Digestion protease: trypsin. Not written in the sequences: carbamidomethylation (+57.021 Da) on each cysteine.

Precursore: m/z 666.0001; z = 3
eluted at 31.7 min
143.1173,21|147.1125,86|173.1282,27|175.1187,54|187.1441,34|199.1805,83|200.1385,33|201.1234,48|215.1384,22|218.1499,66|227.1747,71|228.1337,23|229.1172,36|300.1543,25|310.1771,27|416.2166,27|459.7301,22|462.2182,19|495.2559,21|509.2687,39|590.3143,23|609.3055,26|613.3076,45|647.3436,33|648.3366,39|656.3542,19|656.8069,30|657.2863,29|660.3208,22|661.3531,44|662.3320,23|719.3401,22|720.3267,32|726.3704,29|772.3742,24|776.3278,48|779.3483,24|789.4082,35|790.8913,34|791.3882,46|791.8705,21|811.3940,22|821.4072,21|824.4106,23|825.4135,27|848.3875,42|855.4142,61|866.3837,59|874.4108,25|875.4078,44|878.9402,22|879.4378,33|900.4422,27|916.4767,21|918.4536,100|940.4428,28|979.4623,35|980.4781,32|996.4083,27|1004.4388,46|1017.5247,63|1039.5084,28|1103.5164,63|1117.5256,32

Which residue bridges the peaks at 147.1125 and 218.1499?
Gap: 71.0374 | Match: alanine (A) | Residue mass: 71.0371

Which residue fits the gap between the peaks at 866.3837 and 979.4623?
The distance between the peaks is 113.0786, which fits the residue mass of leucine or isoleucine (L/I), 113.0841.

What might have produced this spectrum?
{"SAKEESFSIVEQAKDEAK": "99%"}

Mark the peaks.
918.4536	y8
147.1125	y1
218.1499	y2
1017.5247	y9
855.4142	y15++
866.3837	b8
201.1234	y2-NH3
791.3882	y14++ isotope
613.3076	y16+++
661.3531	y6
848.3875	b8-H2O
509.2687	y9++
229.1172	int. VE
789.4082	y7
979.4623	b9
790.8913	y14++
200.1385	y2-H2O
726.3704	y13++
416.2166	b4
900.4422	y8-H2O
825.4135	b15++
772.3742	y7-NH3
779.3483	b7
590.3143	y5
459.7301	y8++
660.3208	precursor-NH3+++
462.2182	y4